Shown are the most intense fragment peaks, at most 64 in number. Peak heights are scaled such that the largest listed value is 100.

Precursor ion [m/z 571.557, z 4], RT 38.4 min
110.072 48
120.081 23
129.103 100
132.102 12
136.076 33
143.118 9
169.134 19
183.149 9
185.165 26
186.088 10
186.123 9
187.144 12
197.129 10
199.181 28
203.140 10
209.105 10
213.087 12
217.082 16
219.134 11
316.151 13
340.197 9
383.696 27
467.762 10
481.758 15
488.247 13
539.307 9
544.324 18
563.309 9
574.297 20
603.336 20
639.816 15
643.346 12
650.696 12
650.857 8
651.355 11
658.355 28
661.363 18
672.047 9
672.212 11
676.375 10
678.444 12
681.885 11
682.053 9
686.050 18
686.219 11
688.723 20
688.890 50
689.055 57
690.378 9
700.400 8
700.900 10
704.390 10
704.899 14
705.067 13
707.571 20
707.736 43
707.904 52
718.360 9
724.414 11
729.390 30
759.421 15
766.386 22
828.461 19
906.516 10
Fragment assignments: immonium H at 110.072, b3-H2O++ at 120.081, y2 at 203.140, y3 at 340.197, b7++ at 383.696, b9++ at 481.758, b11++ at 574.297, b12++ at 639.816, b6 at 651.355, y12++ at 661.363, y14++ at 759.421, b7 at 766.386, y8 at 906.516
Best hit: AGKKEHDPVGQMVNNPKIHLA
Match confidence: probable
Lower-ranked matches: none found
Formula: C99H163N31O29S
Monoisotopic mass: 2282.1954 Da
Explained intensity: 20%
Backbone bonds with an ion: 8 of 20
From protein: Exportin-2 (CSE1L, P55060)
Protein positions: 909-929
Species: Homo sapiens
Precursor neutral mass: 2282.199 Da

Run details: Organisms in this study: Escherichia coli and Homo sapiens. Sample conditions: strain: A549; material: cells. Undigested sample; no protease applied. The instrument in this experiment was Orbitrap Exploris 480; ions were fragmented by HCD.